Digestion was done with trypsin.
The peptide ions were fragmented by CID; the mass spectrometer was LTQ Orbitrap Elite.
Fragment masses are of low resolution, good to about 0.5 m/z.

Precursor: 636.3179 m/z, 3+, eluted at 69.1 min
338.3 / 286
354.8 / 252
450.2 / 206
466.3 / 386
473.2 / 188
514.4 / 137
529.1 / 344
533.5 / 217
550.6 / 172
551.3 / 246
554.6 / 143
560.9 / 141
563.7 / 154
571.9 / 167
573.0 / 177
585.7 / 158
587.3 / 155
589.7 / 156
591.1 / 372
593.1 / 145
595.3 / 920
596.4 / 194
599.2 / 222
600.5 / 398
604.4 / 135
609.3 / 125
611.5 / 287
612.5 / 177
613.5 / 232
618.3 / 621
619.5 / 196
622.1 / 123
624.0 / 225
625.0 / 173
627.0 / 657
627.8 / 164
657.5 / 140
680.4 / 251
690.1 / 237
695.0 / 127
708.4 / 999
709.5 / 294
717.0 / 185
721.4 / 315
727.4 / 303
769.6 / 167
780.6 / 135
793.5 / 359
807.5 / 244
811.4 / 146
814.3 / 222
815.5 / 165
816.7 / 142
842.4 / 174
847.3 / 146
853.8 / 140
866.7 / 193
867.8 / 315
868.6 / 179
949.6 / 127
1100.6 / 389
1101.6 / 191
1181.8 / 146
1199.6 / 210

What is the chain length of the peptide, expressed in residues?
Length: 16 residues.

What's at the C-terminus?
R, arginine.

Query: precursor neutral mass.
First m/z − 1.00728, then × 3: 1905.932 Da.

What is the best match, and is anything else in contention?
VDNSLVVDEEVIEQYR
Assignment confidence: confident, 99%

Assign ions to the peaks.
[(338.3, "y2"), (466.3, "y3"), (595.3, "y4"), (708.4, "y5"), (354.8, "y5(2+)"), (807.5, "y6"), (533.5, "y8(2+)"), (591.1, "y9(2+)"), (690.1, "y11(2+)"), (727.4, "b7"), (1100.6, "b10"), (1199.6, "b11"), (600.5, "b11(2+)"), (721.4, "b13(2+)"), (596.4, "y4 isotope"), (709.5, "y5 isotope"), (1101.6, "b10 isotope")]

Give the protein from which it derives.
D-proline reductase (Dithiol) proprotein PrdA (prdA, A0A9P3YR60), residues 343 to 358.

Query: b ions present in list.
b7, b10, b11 and b13.